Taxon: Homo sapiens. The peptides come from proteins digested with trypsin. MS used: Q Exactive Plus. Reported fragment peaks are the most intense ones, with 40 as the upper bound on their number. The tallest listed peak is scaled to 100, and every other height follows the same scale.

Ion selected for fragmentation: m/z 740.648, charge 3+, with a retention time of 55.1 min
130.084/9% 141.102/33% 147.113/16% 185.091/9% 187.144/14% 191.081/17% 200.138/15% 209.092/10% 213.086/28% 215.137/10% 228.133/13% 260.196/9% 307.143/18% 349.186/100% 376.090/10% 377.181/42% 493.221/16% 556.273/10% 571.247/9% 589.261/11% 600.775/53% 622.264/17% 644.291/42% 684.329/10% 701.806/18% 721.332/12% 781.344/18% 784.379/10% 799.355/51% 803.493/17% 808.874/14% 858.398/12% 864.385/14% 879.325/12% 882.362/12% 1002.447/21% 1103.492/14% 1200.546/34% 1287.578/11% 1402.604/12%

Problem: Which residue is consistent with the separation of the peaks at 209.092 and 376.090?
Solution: Observed 166.998, residue mass 166.998, matched to serine (S) with phosphorylation.

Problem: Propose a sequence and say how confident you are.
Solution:
- [Gln->pyro-Glu]-QPS[Phospho]VETLDSPTGSHVEWC[Carbamidomethyl]K (prob. 98%)

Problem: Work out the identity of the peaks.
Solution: 130.084 y1-NH3 | 147.113 y1 | 185.091 SP internal | 187.144 TL-CO internal | 191.081 b2-H2O | 209.092 b2 | 215.137 TL internal | 307.143 y2 | 376.090 b3 | 377.181 b4-H3PO4 | 493.221 y3 | 600.775 y10^2 | 622.264 y4 | 644.291 y11^2 | 701.806 y12^2 | 721.332 y5 | 808.874 y14^2 | 858.398 y6 | 864.385 y15-H2O^2 | 1002.447 y8 | 1103.492 y9 | 1200.546 y10 | 1287.578 y11 | 1402.604 y12

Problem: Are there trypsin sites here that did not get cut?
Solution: It has none.

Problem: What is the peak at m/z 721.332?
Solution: At m/z 721.332 the ion is y5, which denotes the last 5 residues (VEWCK), charge 1+.